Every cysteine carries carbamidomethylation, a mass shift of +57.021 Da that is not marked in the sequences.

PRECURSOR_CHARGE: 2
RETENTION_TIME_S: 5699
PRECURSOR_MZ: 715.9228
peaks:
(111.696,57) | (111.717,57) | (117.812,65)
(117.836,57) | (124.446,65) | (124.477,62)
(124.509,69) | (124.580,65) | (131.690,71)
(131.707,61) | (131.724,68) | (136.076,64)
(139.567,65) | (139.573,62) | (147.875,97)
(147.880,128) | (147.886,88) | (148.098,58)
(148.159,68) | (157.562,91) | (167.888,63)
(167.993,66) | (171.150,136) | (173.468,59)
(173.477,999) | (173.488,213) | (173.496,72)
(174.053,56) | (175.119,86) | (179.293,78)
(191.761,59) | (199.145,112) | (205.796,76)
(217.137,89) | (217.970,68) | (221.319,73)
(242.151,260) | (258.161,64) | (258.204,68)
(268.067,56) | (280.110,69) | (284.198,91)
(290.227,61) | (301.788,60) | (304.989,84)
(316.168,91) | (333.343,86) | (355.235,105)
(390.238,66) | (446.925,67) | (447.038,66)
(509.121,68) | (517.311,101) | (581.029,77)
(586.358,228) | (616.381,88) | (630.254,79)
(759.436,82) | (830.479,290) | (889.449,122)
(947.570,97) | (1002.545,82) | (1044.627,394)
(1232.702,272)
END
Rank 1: VVTSPFALVGSVVR
Estimated probability: 0.90
PTMs: none; Precursor mass error: +1.2 ppm; Matched intensity: 18%; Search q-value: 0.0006; Protein match: DUF748 domain-containing protein (DVU_0961, Q72DG8); Location: 1155-1168; Species: Nitratidesulfovibrio vulgaris; Order taken from the database: T3-S4, F6-L8, G10-V13
Matched peaks: y10 at 1044.63, y12 at 1232.70, a2 at 171.15, b2 at 199.15, y5 at 517.31, y9 at 947.57, y6 at 616.38, y1 at 175.12

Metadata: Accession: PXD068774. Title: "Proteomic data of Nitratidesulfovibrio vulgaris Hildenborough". The sample analysed here came from Nitratidesulfovibrio vulgaris str. Hildenborough. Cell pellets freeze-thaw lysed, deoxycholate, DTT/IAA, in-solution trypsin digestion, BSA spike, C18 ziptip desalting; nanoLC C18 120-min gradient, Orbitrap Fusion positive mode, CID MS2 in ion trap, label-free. Sample conditions: strain: Hildenborough DSM 644; material: whole cell pellet; treatment: no sulfamethoxazole; dose: 0 µM; medium: hydrogen, acetate, sulfate; time: day 31, late stationary phase; extract: tryptic digest of crude extract. Protein digestion was performed with trypsin. Acquisition details: instrument Orbitrap Fusion, fragmentation HCD.